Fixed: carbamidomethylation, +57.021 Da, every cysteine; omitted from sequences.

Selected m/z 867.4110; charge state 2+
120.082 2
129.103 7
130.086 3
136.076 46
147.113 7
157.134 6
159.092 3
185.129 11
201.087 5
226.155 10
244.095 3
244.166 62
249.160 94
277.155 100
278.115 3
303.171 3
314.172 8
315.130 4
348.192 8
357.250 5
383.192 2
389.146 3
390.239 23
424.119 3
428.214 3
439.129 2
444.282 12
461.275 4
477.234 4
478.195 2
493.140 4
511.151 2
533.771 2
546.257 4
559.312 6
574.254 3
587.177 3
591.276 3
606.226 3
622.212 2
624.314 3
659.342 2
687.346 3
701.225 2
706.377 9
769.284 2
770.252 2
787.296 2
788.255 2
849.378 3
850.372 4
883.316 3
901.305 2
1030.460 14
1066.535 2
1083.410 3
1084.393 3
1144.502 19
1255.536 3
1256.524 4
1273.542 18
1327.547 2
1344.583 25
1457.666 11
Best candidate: LYLAEN[Deamidated]YCFDSIPK
Estimated confidence: firm
Also possible: none in contention
PTMs: deamidation on N6
Elemental formula: C80H116N16O25S
Precursor mass error: +3.2 ppm
Protein match: Cytoplasmic tyrosine-protein kinase BMX (BMX, P51813)
Taxon: Homo sapiens
Neutral mass: 1732.807 Da
Fragment matches:
imm. F 120.082
y(1)-H2O 129.103
y(1)-NH3 130.086
imm. Y 136.076
y(1) 147.113
int LA-CO 157.134
int LA 185.129
int AE 201.087
y(2)-H2O 226.155
y(2) 244.166
a(2) 249.160
b(2) 277.155
int LAE 314.172
int YLA 348.192
y(3) 357.250
b(3) 390.239
int N[Deamidated]YC 439.129
y(4) 444.282
b(4) 461.275
int YLAE 477.234
y(5) 559.312
y(6) 706.377
y(7)-NH3 849.378
y(9) 1144.502
y(10)-H2O 1255.536
y(10)-NH3 1256.524
y(10) 1273.542
y(11)-NH3 1327.547
y(11) 1344.583
y(12) 1457.666

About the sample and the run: The analysed material came from Homo sapiens. The proteins had been digested by trypsin. Fragmentation type: HCD.